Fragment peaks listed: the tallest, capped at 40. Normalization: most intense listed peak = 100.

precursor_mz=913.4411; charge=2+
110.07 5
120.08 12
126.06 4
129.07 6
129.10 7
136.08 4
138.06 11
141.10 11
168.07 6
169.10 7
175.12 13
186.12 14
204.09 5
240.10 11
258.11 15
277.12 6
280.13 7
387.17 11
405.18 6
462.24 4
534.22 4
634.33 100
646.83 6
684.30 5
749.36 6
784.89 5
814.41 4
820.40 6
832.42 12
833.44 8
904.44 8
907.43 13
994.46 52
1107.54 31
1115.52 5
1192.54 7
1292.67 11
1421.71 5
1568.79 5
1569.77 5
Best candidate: EQFEK[Carbamidomethyl]ISSADPSGAFR (90%)
Calculated monoisotopic mass: 1824.8642 Da
Precursor error: +1.9 ppm
Explained intensity: 78%
Bond coverage: 10 of 15
Precursor neutral mass: 1824.868 Da
Residues the ladder does not order: E1-Q2, P11-F15
Marked peaks: 175.12: y1 +R; 634.33: y6; 749.36: y7 +D; 820.40: y8 +A; 907.43: y9 +S; 994.46: y10 +S; 1107.54: y11 +I; 1292.67: y12 +K[Carbamidomethyl]; 646.83: y12^2+; 1421.71: y13 +E; 1568.79: y14 +F; 784.89: y14^2+; 258.11: b2 +EQ; 405.18: b3 +F; 534.22: b4 +E; 832.42: b6 +K[Carbamidomethyl]I; 1192.54: b10; 240.10: b2-18; 387.17: b3-18; 814.41: b6-18; 904.44: precursor-18^2+; 129.07: internal GA; 277.12: internal FE; 462.24: internal FEK[Carbamidomethyl]; 120.08: F immonium

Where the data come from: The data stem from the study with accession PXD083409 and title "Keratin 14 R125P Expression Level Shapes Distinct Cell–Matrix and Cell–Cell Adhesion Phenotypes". The sample originates from Homo sapiens. The protein sample was treated with trypsin for digestion. The mass spectrometer used for acquisition was Q Exactive HF.